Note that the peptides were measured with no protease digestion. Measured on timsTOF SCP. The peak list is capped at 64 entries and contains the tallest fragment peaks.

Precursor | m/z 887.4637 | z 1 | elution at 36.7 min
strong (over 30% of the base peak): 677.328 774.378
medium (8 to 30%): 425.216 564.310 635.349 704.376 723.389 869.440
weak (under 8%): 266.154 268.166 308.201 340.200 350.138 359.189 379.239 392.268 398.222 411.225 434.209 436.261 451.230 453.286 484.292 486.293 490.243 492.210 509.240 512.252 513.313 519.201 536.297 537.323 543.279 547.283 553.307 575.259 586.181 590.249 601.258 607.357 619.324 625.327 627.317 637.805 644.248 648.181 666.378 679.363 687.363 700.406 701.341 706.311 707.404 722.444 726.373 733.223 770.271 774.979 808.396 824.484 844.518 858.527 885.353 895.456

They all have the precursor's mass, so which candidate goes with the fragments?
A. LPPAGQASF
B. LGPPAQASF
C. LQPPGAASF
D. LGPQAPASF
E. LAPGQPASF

Choose A, LPPAGQASF. The counts of b and y ions that match are 8 for A, 5 for B, 4 for C, 4 for D and 3 for E.

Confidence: 99%
Fragment assignments:
266.154 → PPA internal
308.201 → b3+
379.239 → b4+
425.216 → PAGQA internal
434.209 → y4-H2O+
436.261 → b5+
451.230 → PPAGQ internal
492.210 → y5-NH3+
509.240 → y5+
512.252 → PAGQAS internal
547.283 → b6-NH3+
564.310 → b6+
607.357 → a7+
635.349 → b7+
677.328 → y7+
704.376 → b8-H2O+
774.378 → y8+
869.440 → precursor-H2O+